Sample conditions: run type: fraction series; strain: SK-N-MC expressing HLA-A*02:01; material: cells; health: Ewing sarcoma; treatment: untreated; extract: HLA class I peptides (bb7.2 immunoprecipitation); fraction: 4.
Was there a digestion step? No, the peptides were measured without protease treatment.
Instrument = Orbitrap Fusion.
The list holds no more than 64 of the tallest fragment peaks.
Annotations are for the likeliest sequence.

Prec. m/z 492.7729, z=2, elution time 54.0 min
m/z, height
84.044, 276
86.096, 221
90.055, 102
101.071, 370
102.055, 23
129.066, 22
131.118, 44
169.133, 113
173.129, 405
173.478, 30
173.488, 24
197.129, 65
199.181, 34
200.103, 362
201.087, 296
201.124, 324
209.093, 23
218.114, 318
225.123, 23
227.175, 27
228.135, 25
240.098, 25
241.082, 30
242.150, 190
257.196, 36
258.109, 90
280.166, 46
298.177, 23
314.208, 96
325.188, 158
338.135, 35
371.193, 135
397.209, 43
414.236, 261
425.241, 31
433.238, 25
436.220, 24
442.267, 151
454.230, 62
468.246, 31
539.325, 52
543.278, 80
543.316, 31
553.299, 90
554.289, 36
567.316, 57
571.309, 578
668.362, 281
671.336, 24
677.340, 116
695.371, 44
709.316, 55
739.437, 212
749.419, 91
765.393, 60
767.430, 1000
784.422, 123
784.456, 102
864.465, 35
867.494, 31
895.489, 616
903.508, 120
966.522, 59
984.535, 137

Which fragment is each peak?
y1 = 90.055; y2 = 218.114; y4 = 414.236; y5 = 543.278; y6 = 671.336; y7 = 784.422; b2 = 201.124; b3 = 314.208; b4 = 442.267; b5 = 571.309; b6 = 668.362; b7 = 767.430; b8 = 895.489; y2-H2O = 200.103; y2-NH3 = 201.087; y4-NH3 = 397.209; b4-NH3 = 425.241; b5-H2O = 553.299; b5-NH3 = 554.289; b7-H2O = 749.419; a2 = 173.129; a5 = 543.316; a7 = 739.437; a8 = 867.494; precursor = 984.535; int. PV-CO = 169.133; int. PV = 197.129; int. VQ = 228.135; int. QE-H2O = 240.098; int. LQ = 242.150; int. QE = 258.109; int. PVQ = 325.188; int. LQE = 371.193; int. QEPV = 454.230; int. LQEP = 468.246; immonium E-H2O = 84.044; immonium L/I = 86.096; immonium Q = 101.071; immonium E = 102.055

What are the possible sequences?
TVLQEPVQA
Assignment confidence: 0.99

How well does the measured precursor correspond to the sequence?
The calculated value is m/z 492.7717, and the resulting error is +2.5 ppm.

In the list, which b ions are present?
b2, b3, b4, b5, b6, b7 and b8.

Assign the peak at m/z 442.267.
Peak m/z 442.267 -> b4: the first 4 residues (TVLQ), charge 1+.

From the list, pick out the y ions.
y1, y2, y4, y5, y6 and y7.